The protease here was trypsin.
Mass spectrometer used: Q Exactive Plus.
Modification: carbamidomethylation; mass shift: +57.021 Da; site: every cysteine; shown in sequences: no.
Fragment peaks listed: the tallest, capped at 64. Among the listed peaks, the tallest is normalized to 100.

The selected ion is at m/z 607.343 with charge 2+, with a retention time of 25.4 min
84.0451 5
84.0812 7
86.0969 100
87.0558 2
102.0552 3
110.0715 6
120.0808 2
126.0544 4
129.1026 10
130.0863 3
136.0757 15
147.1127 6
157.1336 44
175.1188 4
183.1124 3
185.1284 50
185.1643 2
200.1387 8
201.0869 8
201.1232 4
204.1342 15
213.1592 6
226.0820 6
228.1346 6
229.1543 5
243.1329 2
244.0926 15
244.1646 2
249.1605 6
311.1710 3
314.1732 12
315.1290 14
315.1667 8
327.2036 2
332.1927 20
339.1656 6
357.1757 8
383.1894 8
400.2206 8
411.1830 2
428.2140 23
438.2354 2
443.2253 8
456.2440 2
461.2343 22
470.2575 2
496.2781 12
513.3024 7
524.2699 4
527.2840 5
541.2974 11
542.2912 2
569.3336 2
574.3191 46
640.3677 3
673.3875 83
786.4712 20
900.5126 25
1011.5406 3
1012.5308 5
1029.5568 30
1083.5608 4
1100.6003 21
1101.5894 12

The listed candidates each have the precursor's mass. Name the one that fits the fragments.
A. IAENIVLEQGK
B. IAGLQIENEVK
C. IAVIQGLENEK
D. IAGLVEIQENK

A (IAENIVLEQGK).

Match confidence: 99%
Peak labels:
imm. E-H2O: 84.0451
imm. K-NH3: 84.0812
imm. L/I: 86.0969
imm. N: 87.0558
imm. E: 102.0552
y1-H2O: 129.1026
y1-NH3: 130.0863
y1: 147.1127
a2: 157.1336
b2: 185.1284
IV-CO internal: 185.1643
NI-CO internal: 200.1387
AE internal: 201.0869
y2: 204.1342
IV internal: 213.1592
EN-H2O internal: 226.0820
NI internal: 228.1346
LE internal: 243.1329
EN internal: 244.0926
b3: 314.1732
AEN internal: 315.1290
y3-NH3: 315.1667
NIV internal: 327.2036
y3: 332.1927
ENI-H2O internal: 339.1656
ENI internal: 357.1757
a4: 400.2206
b4-NH3: 411.1830
b4: 428.2140
y4-H2O: 443.2253
ENIV internal: 456.2440
y4: 461.2343
VLEQ internal: 470.2575
a5: 513.3024
b5-NH3: 524.2699
b5: 541.2974
y10-NH3++: 542.2912
y5: 574.3191
b6: 640.3677
y6: 673.3875
y7: 786.4712
y8: 900.5126
y9-H2O: 1011.5406
y9-NH3: 1012.5308
y9: 1029.5568
y10-NH3: 1083.5608
y10: 1100.6003